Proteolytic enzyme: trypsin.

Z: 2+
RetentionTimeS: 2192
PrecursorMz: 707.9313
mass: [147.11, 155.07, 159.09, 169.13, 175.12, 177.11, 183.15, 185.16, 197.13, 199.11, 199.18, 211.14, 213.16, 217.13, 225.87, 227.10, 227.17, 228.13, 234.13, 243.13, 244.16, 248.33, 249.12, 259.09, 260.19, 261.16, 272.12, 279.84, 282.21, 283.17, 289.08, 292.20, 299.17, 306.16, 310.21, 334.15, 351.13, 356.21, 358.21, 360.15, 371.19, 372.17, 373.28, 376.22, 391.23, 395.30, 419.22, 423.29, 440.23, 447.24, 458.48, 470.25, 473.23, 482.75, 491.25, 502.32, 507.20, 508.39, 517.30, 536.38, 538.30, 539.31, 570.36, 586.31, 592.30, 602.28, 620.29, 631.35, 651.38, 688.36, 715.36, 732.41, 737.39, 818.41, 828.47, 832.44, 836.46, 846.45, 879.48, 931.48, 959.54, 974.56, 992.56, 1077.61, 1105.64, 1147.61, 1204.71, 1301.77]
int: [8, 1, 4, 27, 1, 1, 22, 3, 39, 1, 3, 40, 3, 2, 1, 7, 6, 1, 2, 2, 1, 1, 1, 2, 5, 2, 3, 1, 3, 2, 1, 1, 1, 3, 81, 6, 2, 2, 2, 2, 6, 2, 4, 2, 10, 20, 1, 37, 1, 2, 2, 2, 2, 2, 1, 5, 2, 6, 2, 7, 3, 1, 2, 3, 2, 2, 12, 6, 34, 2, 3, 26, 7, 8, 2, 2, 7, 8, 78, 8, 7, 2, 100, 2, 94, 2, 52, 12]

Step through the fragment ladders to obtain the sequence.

The precursor has m/z 707.9313 and charge 2+, which gives a neutral mass of 1413.848 Da.

Starting from water plus a proton (19.018), the y series reads from the C-terminus:
y1 147.11: +128.09 = K
y2 260.19: +113.08 = L/I
y3 373.28: +113.09 = L/I
y4 502.32: +129.04 = E
y6 732.41: +230.09 = a gap that may be E + T, or M + V (this step gives no order)
y7 879.48: +147.07 = F
y8 992.56: +113.08 = L/I
y9 1105.64: +113.08 = L/I
y10 1204.71: +99.07 = V
y11 1301.77: +97.06 = P
Whole peptide (MH+) minus the last y ion: 113.09 = L/I

Stepping through the b ions from the N-terminus, beginning from a proton (1.007):
b2 211.14: +210.13 = a gap that may be L/I + P (this step gives no order)
b3 310.21: +99.07 = V
b4 423.29: +113.08 = L/I
b5 536.38: +113.09 = L/I

Partial sequence: LPVLLF[230.09]ELLK. L is written for L/I.

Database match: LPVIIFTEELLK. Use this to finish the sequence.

TE weighs 230.090, for the gap of 230.09.
Its calculated mass is 1413.848 Da, and the precursor gives 1413.848.

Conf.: very strong
Assigned peaks: y1 = 147.11 | PV-CO internal = 169.13 | a2 = 183.15 | VI-CO internal = 185.16 | PV internal = 197.13 | II-CO internal = 199.18 | b2 = 211.14 | VI internal = 213.16 | II internal = 227.17 | EL internal = 243.13 | FT internal = 249.12 | EE internal = 259.09 | y2 = 260.19 | IF internal = 261.16 | a3 = 282.21 | b3-H2O = 292.20 | b3 = 310.21 | ELL internal = 356.21 | EEL internal = 372.17 | y3 = 373.28 | a4 = 395.30 | b4 = 423.29 | y4 = 502.32 | FTEE internal = 507.20 | a5 = 508.39 | b5 = 536.38 | PVIIF internal = 570.36 | y11(2+) = 651.38 | y6 = 732.41 | y7 = 879.48 | y8 = 992.56 | y9 = 1105.64 | y10 = 1204.71 | y11 = 1301.77